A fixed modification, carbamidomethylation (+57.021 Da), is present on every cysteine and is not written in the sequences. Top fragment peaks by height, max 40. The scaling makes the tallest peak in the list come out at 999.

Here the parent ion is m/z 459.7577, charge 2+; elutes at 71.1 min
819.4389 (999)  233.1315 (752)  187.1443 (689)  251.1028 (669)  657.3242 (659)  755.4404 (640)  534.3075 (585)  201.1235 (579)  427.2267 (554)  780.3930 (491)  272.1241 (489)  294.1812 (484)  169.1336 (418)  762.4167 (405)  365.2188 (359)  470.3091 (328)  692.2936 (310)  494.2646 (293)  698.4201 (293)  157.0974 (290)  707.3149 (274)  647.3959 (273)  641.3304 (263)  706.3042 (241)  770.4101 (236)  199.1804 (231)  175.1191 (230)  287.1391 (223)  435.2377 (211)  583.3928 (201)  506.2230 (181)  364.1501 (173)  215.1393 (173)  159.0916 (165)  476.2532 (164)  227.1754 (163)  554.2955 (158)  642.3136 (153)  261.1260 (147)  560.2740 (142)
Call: VGDIVM(ox)IR, 99%
Calculated mass: 917.5004 Da
Explained intensity: 35%
Bond coverage: 6 of 7
From protein: Small ribosomal subunit protein uS17 (rpsQ, O66439)
Residues: 64-71
Order not shown by the fragments: M6-I7
Ions assigned:
819.4389 (999)[y7]  233.1315 (752)[none]  187.1443 (689)[none]  251.1028 (669)[none]  657.3242 (659)[none]  755.4404 (640)[y7-CH4SO]  534.3075 (585)[y4]  201.1235 (579)[none]  427.2267 (554)[none]  780.3930 (491)[none]  272.1241 (489)[b3]  294.1812 (484)[none]  169.1336 (418)[none]  762.4167 (405)[y6]  365.2188 (359)[none]  470.3091 (328)[y4-CH4SO]  692.2936 (310)[none]  494.2646 (293)[none]  698.4201 (293)[y6-CH4SO]  157.0974 (290)[b2]  707.3149 (274)[none]  647.3959 (273)[y5]  641.3304 (263)[none]  706.3042 (241)[none]  770.4101 (236)[none]  199.1804 (231)[none]  175.1191 (230)[y1]  287.1391 (223)[none]  435.2377 (211)[y3]  583.3928 (201)[y5-CH4SO]  506.2230 (181)[none]  364.1501 (173)[none]  215.1393 (173)[none]  159.0916 (165)[none]  476.2532 (164)[none]  227.1754 (163)[none]  554.2955 (158)[none]  642.3136 (153)[none]  261.1260 (147)[none]  560.2740 (142)[none]
Probable second peptide in the scan: M(ox)LYEAFK/2 at m/z 459.23, with b2 261.1260, y2 294.1812, y3 365.2188, y4 494.2646, y5 657.3242, y6 770.4101

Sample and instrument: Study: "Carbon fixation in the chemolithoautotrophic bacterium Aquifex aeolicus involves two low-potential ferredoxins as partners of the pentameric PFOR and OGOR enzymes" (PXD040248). The sample is from Aquifex aeolicus. The sample: strain: VF5; material: cells; medium: SME mineral medium with thiosulfate under H2/CO2; time: late exponential phase; extract: total protein extract (5% SDS), S-Trap digestion. Cleaved with trypsin. Instrument used: Q Exactive. Fragmentation used: HCD.